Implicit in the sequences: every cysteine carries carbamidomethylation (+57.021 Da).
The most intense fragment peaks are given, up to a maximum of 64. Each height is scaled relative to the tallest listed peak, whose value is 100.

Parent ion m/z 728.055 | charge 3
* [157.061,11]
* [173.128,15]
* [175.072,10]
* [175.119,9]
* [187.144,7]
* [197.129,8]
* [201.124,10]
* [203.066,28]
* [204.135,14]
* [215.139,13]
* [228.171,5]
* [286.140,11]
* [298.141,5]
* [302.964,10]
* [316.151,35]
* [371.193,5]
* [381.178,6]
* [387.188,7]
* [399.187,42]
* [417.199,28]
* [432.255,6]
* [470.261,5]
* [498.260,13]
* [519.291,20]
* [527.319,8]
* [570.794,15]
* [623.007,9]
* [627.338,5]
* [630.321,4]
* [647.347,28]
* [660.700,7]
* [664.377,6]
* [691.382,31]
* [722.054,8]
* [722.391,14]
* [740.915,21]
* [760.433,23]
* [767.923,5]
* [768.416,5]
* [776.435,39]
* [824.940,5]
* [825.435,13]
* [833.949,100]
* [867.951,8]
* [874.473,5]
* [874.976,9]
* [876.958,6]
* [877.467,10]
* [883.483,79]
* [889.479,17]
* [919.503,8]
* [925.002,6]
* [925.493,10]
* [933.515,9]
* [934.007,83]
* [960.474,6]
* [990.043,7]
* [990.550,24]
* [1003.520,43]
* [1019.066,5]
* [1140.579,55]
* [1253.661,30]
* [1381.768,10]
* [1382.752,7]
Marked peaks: y1 +R 175.12, y4 +GSL 432.26, y5 +S 519.29, y6 +Q 647.35, y7 +L 760.43, y8 +E 889.48, y9 +N 1003.52, y10 +H 1140.58, y10++ 570.79, y11 +L 1253.66, y11++ 627.34, y12 +K 1381.77, y12++ 691.38, y13++ +V 740.92, y14++ +A 776.44, y15++ +D 833.95, y16++ +V 883.48, y17++ +T 934.01, y17+++ 623.01, y18++ +L 990.55, y18+++ 660.70, b2 +SD 203.07, b3 +L 316.15, b4 +T 417.20, b14++ 768.42, y6-NH3 630.32, y14-NH3++ 767.92, y15-H2O++ 824.94, y15-NH3++ 825.44, y16-H2O++ 874.47, y16-NH3++ 874.98, y17-H2O++ 925.00, y17-NH3++ 925.49, b3-H2O 298.14, b4-H2O 399.19, b5-H2O 498.26, a2 175.07, parent-H2O+++ 722.05, int TV-CO 173.13, int LT-CO 187.14, int LT-H2O 197.13, int TV 201.12, int LT 215.14, int VK 228.17, int VDA 286.14, int ELQ 371.19, int TVDA 387.19, parent-H2O+++ isotope 722.39
Assignment: SDLTVDAVKLHNELQSGSLR (confidence 99%)
Formula: C92H156N28O33
Intensity explained: 89%
Cleavages seen: 16 of 19
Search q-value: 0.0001
Protein match: RRP12-like protein (RRP12, Q5JTH9)
Residues: 49-68
Taxon: Homo sapiens
Precursor neutral mass: 2181.143 Da
Residues whose order the peaks leave open: S1-D2, G17-L19

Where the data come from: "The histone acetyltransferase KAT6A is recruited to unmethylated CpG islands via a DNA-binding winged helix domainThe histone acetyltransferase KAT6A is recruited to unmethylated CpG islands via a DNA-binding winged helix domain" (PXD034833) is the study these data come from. The sample derives from Homo sapiens. The proteins were cleaved with trypsin. Data were collected with HCD fragmentation on Q Exactive HF.